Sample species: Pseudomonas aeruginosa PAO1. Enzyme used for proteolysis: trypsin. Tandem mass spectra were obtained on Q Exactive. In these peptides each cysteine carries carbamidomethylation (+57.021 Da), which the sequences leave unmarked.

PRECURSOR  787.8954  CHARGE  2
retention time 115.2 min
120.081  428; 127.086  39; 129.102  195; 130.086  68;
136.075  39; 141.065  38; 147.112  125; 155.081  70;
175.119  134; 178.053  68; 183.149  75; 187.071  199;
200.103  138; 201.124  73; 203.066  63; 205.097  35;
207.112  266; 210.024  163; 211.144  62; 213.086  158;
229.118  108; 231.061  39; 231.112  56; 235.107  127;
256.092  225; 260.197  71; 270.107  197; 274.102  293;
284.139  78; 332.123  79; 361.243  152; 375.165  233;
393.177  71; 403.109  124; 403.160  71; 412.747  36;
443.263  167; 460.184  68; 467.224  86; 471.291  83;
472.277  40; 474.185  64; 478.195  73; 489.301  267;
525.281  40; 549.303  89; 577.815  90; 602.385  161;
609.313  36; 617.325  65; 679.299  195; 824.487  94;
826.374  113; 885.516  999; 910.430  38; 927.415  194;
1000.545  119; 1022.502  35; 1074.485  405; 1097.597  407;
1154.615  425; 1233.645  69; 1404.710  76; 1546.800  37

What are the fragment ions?
885.516: y7 | 120.081: imm F | 1154.615: y10 | 1097.597: y9 | 274.102: b3 | 489.301: y4 | 207.112: int SF-CO | 256.092: b3-H2O | 187.071: b2 | 270.107: int GPD | 129.102: y1-H2O | 443.263: y7++ | 602.385: y5 | 213.086: int PD | 361.243: y3 | 235.107: int SF | 147.112: y1 | 1000.545: y8 | 577.815: y10++ | 549.303: y9++ | 471.291: y4-H2O | 284.139: int PW | 478.195: b5 | 403.160: b4-H2O | 260.197: y2 | 155.081: int GP | 130.086: y1-NH3 | 460.184: b5-H2O | 203.066: int DS | 472.277: y4-NH3 | 525.281: int PWIQ | 127.086: int GP-CO | 205.097: int FG

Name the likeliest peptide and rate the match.
ADSFGPDPWIQTLK
ID confidence: 99%